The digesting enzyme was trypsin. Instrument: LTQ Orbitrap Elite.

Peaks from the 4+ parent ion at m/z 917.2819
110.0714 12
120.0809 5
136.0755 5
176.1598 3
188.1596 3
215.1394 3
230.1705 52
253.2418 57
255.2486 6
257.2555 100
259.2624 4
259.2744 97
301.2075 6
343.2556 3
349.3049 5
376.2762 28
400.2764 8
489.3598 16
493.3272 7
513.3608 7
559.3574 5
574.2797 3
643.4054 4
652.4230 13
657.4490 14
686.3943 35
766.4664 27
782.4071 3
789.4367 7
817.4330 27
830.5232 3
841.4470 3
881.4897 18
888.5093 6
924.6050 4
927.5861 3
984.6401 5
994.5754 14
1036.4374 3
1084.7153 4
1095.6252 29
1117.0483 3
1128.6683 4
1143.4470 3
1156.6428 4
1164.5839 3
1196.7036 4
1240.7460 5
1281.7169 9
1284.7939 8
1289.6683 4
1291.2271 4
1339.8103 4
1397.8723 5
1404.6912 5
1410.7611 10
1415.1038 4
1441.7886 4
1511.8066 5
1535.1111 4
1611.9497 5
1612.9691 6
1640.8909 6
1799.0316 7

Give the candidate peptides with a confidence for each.
#1 (+229.16)-AVIK(+229.16)DVAEIVDADK(+229.16)TESVTLDNYIK(+229.16): very strong, 99%

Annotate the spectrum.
{"376.2762": "y1", "489.3598": "y2", "652.4230": "y3", "766.4664": "y4", "881.4897": "y5", "994.5754": "y6", "1095.6252": "y7", "1281.7169": "y9", "1410.7611": "y10", "1511.8066": "y11", "301.2075": "b1", "400.2764": "b2", "513.3608": "b3", "493.3272": "b5^2", "1084.7153": "b6", "1284.7939": "b8", "1397.8723": "b9", "1128.6683": "b15^2", "136.0755": "imm. Y", "230.1705": "intact tag"}

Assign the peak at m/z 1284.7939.
The ion observed at m/z 1284.7939 is b8. It represents the first 8 residues (AVIKDVAE), charge 1+.